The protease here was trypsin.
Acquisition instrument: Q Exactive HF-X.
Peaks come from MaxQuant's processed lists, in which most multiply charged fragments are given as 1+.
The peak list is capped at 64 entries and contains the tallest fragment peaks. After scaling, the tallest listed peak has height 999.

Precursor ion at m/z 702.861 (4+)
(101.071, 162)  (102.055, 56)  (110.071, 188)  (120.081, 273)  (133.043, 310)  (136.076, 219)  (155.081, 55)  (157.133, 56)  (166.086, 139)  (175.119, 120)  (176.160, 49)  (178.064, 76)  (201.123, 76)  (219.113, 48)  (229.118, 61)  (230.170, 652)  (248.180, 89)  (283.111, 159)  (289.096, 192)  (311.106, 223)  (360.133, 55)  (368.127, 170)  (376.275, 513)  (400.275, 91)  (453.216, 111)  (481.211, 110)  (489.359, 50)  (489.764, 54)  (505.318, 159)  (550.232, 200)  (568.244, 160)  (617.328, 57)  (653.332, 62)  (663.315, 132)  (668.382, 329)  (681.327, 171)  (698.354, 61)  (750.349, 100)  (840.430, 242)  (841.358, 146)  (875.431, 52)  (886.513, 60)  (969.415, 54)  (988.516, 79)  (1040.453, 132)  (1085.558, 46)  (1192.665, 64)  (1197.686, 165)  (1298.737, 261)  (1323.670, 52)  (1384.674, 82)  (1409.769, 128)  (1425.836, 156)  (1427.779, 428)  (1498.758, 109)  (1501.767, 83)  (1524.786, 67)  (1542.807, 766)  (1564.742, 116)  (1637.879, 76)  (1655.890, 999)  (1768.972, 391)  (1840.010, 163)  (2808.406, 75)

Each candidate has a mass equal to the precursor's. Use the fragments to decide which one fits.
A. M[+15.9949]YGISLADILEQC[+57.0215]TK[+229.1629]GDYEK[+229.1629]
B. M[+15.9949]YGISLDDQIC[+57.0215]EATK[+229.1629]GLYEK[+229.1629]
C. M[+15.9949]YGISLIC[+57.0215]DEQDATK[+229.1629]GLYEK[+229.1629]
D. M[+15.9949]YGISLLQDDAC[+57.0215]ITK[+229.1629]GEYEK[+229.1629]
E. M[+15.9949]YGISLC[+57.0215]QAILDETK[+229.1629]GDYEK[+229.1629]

Which one? E, M[+15.9949]YGISLC[+57.0215]QAILDETK[+229.1629]GDYEK[+229.1629]. Count the b and y ions that match: 11 for A, 8 for B, 8 for C, 9 for D and 19 for E.

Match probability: 99%
Identified fragments: 1655.890 y10, 1542.807 y9, 230.170 tag ion, 376.275 y1, 1427.779 y8, 1768.972 y11, 668.382 y3, 133.043 imm(C(cam)), 1298.737 y7, 840.430 y5, 311.106 b2, 136.076 imm(Y), 550.232 b5-18, 289.096 C[+57.0215]Q internal, 681.327 b6, 368.127 b3, 1197.686 y6, 1840.010 y12, 101.071 imm(Q), 568.244 b5, 283.111 a2, 505.318 y2, 841.358 b7, 663.315 b6-18, 1040.453 b9, 1409.769 y8-18, 453.216 a4, 481.211 b4, 201.123 IS internal, 1637.879 y10-18, 2808.406 precursor, 1524.786 y9-18, 653.332 a6, 229.118 LD internal, 698.354 precursor-18(4+), 617.328 b6-64, 102.055 imm(E), 360.133 C[+57.0215]QA internal, 969.415 b8